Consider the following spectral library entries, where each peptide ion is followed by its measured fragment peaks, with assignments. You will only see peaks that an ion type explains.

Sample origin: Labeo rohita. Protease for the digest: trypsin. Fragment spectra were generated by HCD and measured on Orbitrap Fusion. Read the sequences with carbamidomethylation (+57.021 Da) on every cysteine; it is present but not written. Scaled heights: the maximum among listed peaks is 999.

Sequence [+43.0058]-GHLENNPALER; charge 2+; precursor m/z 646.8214
110.070 265 immonium H
175.118 194 y1+
210.097 195 a2+
223.154 54 int HL-CO
238.092 999 b2+
251.149 66 int HL
304.160 54 y2+
323.180 89 a3+
351.175 266 b3+
417.243 43 y3+
480.218 146 b4+
585.332 310 y5+
588.291 45 y10-NH3++
594.262 52 b5+
596.803 253 y10++
637.814 79 p-H2O++
638.306 202 p-NH3++
699.374 129 y6+
708.301 98 b6+
796.392 43 y7-NH3+
813.415 376 y7+
924.443 77 y8-H2O+
925.436 95 y8-NH3+
942.457 807 y8+
1038.509 44 y9-NH3+
1055.538 605 y9+
P(correct): 0.90

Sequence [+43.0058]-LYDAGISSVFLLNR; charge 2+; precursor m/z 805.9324
129.101 227 a1+
136.074 291 immonium Y
157.096 281 b1+
175.117 171 y1+
329.180 487 int AGIS
402.243 189 y3+
435.184 381 b3+
506.222 366 b4+
563.247 435 b5+
662.397 196 y5+
848.493 298 y7+
935.522 999 y8+
1048.614 176 y9+
1105.621 606 y10+
1291.692 184 y12+
P(correct): 0.90

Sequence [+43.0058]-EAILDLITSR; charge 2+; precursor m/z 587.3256
173.054 574 b1+
244.091 830 b2+
357.174 386 b3+
589.360 260 y5+
704.386 690 y6+
817.470 999 y7+
P(correct): 0.90

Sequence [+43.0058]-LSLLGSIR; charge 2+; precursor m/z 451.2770
129.101 398 a1+
157.096 178 b1+
173.127 145 int SL-CO
175.117 140 y1+
201.121 158 int SL
226.117 244 b2-H2O+
244.128 270 b2+
339.200 209 b3-H2O+
357.209 76 b3+
415.225 88 y4-NH3+
432.253 999 y4+
545.337 847 y5+
658.419 267 y6+
745.448 719 y7+
P(correct): 0.90